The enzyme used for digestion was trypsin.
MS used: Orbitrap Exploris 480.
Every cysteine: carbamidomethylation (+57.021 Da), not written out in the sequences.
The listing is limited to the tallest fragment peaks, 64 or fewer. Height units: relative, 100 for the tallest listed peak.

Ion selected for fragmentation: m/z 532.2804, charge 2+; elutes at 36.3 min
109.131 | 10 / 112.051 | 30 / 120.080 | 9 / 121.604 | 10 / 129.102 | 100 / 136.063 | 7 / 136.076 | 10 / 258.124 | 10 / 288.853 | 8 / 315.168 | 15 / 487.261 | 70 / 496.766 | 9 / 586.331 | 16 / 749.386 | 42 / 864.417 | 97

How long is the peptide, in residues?
9 residues.

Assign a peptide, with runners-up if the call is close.
AKDYVPSQR
Assignment confidence: high

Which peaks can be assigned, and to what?
Imm-Y = 136.076, b3 = 315.168, y4 = 487.261, y8(2+) = 496.766, y5 = 586.331, y6 = 749.386, y7 = 864.417

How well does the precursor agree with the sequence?
With a calculated m/z of 532.2802, the error comes to +0.4 ppm.

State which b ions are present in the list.
b3.

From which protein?
2-oxoglutarate dehydrogenase, mitochondrial (KGD1, P20967), residues 568 to 576.

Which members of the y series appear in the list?
y4, y5, y6, y7 and y8.